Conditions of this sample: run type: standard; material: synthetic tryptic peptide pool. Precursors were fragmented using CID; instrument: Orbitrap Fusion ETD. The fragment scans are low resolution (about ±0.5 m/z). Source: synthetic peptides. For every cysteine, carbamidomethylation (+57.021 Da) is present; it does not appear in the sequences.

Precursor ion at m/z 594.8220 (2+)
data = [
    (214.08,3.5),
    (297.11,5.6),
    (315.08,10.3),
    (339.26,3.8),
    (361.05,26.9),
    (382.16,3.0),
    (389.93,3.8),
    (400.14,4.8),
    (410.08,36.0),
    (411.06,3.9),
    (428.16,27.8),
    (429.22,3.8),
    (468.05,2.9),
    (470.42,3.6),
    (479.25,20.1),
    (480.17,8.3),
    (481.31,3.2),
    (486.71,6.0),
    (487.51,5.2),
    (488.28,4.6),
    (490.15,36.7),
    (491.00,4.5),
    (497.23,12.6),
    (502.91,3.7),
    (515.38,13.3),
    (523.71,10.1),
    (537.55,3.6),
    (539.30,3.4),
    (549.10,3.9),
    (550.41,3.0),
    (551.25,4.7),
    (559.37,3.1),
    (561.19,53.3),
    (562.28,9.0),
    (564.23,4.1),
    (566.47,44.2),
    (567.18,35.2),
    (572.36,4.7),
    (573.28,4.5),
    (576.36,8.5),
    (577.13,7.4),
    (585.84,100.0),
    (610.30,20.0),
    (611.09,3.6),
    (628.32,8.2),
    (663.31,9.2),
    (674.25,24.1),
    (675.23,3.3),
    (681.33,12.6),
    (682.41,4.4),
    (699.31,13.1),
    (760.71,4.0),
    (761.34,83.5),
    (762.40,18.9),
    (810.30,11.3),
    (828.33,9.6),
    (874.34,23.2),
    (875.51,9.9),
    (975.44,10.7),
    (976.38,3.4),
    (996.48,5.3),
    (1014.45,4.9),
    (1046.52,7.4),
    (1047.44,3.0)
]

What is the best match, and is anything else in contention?
1. AAATISIAEWR [99%]

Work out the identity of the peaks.
b3 = 214.08, b4-H2O = 297.11, b4 = 315.08, y2 = 361.05, a5 = 400.14, b5-H2O = 410.08, b5-H2O M+1 = 411.06, b5 = 428.16, b5 M+1 = 429.22, y8-H2O++ = 479.25, y3 = 490.15, y3 M+1 = 491.00, b6-H2O = 497.23, y9++ = 523.71, y10++ = 559.37, y4 = 561.19, y4 M+1 = 562.28, parent-H2O++ = 585.84, b7-H2O = 610.30, b7 = 628.32, y5 = 674.25, y5 M+1 = 675.23, b8-H2O = 681.33, b8-H2O M+1 = 682.41, b8 = 699.31, y6 = 761.34, y6 M+1 = 762.40, b9-H2O = 810.30, b9 = 828.33, y7 = 874.34, y7 M+1 = 875.51, y8 = 975.44, y8 M+1 = 976.38, b10-H2O = 996.48, b10 = 1014.45, y9 = 1046.52, y9 M+1 = 1047.44

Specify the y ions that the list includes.
y2, y3, y4, y5, y6, y7, y8, y9 and y10.

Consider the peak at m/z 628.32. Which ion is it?
The annotation at m/z 628.32 is b7, which stands for the first 7 residues (AAATISI), charge 1+.

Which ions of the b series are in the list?
b3, b4, b5, b7, b8, b9 and b10.